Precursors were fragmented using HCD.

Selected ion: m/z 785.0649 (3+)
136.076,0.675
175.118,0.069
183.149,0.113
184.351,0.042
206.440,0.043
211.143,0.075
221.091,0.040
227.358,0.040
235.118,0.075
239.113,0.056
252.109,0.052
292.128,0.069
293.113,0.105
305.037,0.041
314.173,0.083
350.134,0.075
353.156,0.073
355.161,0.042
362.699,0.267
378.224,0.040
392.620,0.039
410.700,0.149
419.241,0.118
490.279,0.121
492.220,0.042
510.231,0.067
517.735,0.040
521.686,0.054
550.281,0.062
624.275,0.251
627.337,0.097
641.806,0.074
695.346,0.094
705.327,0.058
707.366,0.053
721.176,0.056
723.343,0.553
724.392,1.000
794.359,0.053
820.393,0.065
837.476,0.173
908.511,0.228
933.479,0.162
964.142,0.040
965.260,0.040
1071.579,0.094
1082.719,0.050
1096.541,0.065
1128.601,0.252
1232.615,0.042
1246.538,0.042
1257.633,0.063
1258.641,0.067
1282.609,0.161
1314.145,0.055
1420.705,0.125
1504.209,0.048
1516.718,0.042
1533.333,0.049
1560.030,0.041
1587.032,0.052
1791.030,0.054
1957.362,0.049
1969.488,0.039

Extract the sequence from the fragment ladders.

The 3+ precursor at m/z 785.0649 corresponds to a neutral mass of 2352.173 Da.

y series, C-terminal end first, starting from the mass of water plus a proton (19.018):
y1 175.118: +156.100 = R
y3 419.241: +244.123 = a gap consistent with F + P, or L/I + M
y4 490.279: +71.038 = A
y5 627.337: +137.058 = H
y6 724.392: +97.055 = P
y7 837.476: +113.084 = L/I
y8 908.511: +71.035 = A
y9 1071.579: +163.068 = Y
y10 1128.601: +57.022 = G
y11 1257.633: +129.032 = E
y12 1420.705: +163.072 = Y
Last y ion to MH+: 932.48 = an unassigned stretch

From the N-terminus, the b series, with one proton (1.007) as its origin:
b? 510.231: +509.224 = an unassigned stretch
b? 624.275: +114.044 = N
b? 723.343: +99.068 = V
b? 820.393: +97.050 = P
b? 933.479: +113.086 = L/I
b? 1096.541: +163.062 = Y
b? 1282.609: +186.068 = a gap consistent with W, or A + D, or E + G
b? 1516.718: +234.109 = a gap consistent with A + Y, or F + S, or H + P

The steps fix (509.224 Da)NVPLYEGYALPHA(244.123 Da)R, where a mass stands for residues that they leave open. Read L as L or I.

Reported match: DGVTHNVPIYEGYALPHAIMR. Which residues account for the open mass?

Gap 509.224 -> DGVTH (509.223)
Gap 244.123 -> IM (244.125)
Peptide mass: 2352.168 Da (calculated).

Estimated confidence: near certain
Fragment annotation: 136.08 [Imm-Y] | 175.12 [y1] | 183.15 [PI-28 internal] | 211.14 [PI internal] | 221.09 [GY internal] | 235.12 [PH internal] | 239.11 [TH internal] | 252.11 [HN internal] | 292.13 [GYA internal] | 293.11 [YE internal] | 314.17 [y5^2] | 350.13 [YEG internal] | 353.16 [THN internal] | 355.16 [b4-18] | 362.70 [y6^2] | 410.70 [b8^2] | 419.24 [y3] | 490.28 [y4] | 492.22 [b5-18] | 510.23 [b5] | 550.28 [PHAIM internal] | 624.28 [b6] | 627.34 [y5] | 641.81 [b12^2] | 695.35 [a7] | 705.33 [b7-18] | 707.37 [y6-17] | 723.34 [b7] | 724.39 [y6] | 820.39 [b8] | 837.48 [y7] | 908.51 [y8] | 933.48 [b9] | 1071.58 [y9] | 1096.54 [b10] | 1128.60 [y10] | 1257.63 [y11] | 1258.64 [y11 iso1] | 1282.61 [b12] | 1420.71 [y12] | 1516.72 [b14]